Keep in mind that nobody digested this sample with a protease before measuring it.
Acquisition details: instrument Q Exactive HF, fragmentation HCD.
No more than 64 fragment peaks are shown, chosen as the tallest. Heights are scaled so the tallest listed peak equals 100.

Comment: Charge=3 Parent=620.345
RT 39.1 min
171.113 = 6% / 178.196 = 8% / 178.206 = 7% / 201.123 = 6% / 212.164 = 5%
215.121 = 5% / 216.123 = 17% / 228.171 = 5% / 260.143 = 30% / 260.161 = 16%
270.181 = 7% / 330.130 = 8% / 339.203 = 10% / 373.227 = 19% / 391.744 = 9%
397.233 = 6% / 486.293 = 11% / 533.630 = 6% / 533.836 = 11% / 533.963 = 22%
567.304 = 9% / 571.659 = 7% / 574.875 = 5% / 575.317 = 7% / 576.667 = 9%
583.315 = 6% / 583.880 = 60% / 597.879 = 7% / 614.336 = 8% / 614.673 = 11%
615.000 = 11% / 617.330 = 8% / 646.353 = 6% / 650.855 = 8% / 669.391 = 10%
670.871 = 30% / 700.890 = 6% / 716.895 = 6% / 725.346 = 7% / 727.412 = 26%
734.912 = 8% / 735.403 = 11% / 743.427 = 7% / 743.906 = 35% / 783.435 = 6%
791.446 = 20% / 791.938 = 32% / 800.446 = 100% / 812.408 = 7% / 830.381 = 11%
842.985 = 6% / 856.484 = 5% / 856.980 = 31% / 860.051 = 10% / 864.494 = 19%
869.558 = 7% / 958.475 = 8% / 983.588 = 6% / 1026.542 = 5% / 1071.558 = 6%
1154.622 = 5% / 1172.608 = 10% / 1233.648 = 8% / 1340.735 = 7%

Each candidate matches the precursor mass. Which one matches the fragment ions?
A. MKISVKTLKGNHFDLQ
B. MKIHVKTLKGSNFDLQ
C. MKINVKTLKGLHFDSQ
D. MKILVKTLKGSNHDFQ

A, that is, MKISVKTLKGNHFDLQ. b and y ions matched to peaks: 13 for A, 8 for B, 6 for C and 7 for D.

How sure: very high
Fragment matches:
260.16 → y2
830.38 → y7
958.48 → y8
1071.56 → y9
1172.61 → y10
650.86 → y11^2
743.91 → y13^2
864.49 → y15^2
576.67 → y15^3
260.14 → b2
373.23 → b3
669.39 → b12^2
800.45 → b14^2
856.98 → b15^2
614.67 → prec-NH3^3
201.12 → int(IS)
228.17 → int(VK)